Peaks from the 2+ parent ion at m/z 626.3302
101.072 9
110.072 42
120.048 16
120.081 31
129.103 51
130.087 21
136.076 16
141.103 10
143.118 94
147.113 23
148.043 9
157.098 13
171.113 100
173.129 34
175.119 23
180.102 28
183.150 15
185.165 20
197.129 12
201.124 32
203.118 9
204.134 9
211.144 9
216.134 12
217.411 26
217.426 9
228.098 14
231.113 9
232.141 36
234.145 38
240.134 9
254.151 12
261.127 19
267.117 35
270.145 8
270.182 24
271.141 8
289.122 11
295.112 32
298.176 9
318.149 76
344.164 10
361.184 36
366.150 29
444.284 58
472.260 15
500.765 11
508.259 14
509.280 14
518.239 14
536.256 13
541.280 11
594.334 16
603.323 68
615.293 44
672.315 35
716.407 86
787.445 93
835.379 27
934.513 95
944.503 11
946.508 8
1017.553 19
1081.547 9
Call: GIM[+15.9949]FAIK[+114.0429]EGR (very high)
Mods: oxidation on M3 and a diglycine remnant of ubiquitin on K7
Theoretical neutral mass: 1250.6441 Da
Mass error: +1.4 ppm
Cleavages seen: 8 of 9
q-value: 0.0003
Protein match: Teneurin-2 (TENM2, Q9NT68)
Protein positions: 2571-2580
Species: Homo sapiens
Residues the ladder does not order: G1-I2
Peaks accounted for:
101.072 9 none
110.072 42 none
120.048 16 none
120.081 31 F immonium
129.103 51 none
130.087 21 none
136.076 16 none
141.103 10 none
143.118 94 a2
147.113 23 none
148.043 9 none
157.098 13 none
171.113 100 b2
173.129 34 none
175.119 23 y1
180.102 28 none
183.150 15 none
185.165 20 none
197.129 12 none
201.124 32 none
203.118 9 none
204.134 9 none
211.144 9 none
216.134 12 none
217.411 26 none
217.426 9 none
228.098 14 none
231.113 9 none
232.141 36 y2
234.145 38 none
240.134 9 none
254.151 12 b3-CH4SO
261.127 19 internal IM[+15.9949]
267.117 35 internal M[+15.9949]F-CO
270.145 8 none
270.182 24 none
271.141 8 none
289.122 11 none
295.112 32 internal M[+15.9949]F
298.176 9 none
318.149 76 b3
344.164 10 none
361.184 36 y3
366.150 29 internal M[+15.9949]FA
444.284 58 none
472.260 15 b5-CH4SO
500.765 11 none
508.259 14 a5
509.280 14 y8-CH4SO++
518.239 14 none
536.256 13 b5
541.280 11 y8++
594.334 16 precursor-CH4SO++
603.323 68 y4
615.293 44 none
672.315 35 none
716.407 86 y5
787.445 93 y6
835.379 27 none
934.513 95 y7
944.503 11 none
946.508 8 none
1017.553 19 y8-CH4SO
1081.547 9 y8
Probably mixed in: GVLM[+15.9949]YGPPGC[+57.0215]GK (2+, m/z 626.30): 147.113 y1 | 157.098 b2 | 204.134 y2 | 270.182 b3 | 518.239 y5 | 615.293 y6 | 672.315 y7 | 835.379 y8

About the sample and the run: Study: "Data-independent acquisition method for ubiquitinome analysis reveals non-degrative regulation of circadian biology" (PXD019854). The sample comes from Homo sapiens. The peptides result from digestion with trypsin. Spectra from Q Exactive, fragmentation method HCD.